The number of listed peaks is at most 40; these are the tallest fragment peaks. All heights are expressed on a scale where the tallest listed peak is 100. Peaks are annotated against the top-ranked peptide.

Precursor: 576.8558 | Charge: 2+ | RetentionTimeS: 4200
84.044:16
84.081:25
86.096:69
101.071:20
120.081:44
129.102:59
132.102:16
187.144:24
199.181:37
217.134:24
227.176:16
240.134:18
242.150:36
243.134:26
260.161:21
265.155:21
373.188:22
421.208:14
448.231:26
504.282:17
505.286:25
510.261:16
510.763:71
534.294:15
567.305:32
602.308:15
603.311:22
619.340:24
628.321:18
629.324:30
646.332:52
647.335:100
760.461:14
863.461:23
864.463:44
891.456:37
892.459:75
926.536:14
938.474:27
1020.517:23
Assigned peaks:
- y2 +FV, 265.155
- y5 +PEK, 619.340
- y8 +PPL, 926.536
- b2 +LI, 227.176
- b7, 760.461
- y4-H2O, 504.282
- a2, 199.181
- int PPLPE, 534.294
- E-H2O immonium, 84.044
- K-NH3 immonium, 84.081
- L/I immonium, 86.096
- F immonium, 120.081
Match: LIPPLPEKFV
Confidence: 70%
Neutral mass: 1151.697 Da

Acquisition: Sample from Homo sapiens. Experimental condition: run type: fraction series; strain: SK-N-MC expressing HLA-A*02:01; material: cells; health: Ewing sarcoma; treatment: interferon gamma; dose: 100 IU/mL; time: 24 h; extract: HLA class I peptides (bb7.2 immunoprecipitation); fraction: 5. These peptides were analyzed without prior protease digestion. Mass spectrometer: Orbitrap Fusion. Fragmentation method: HCD.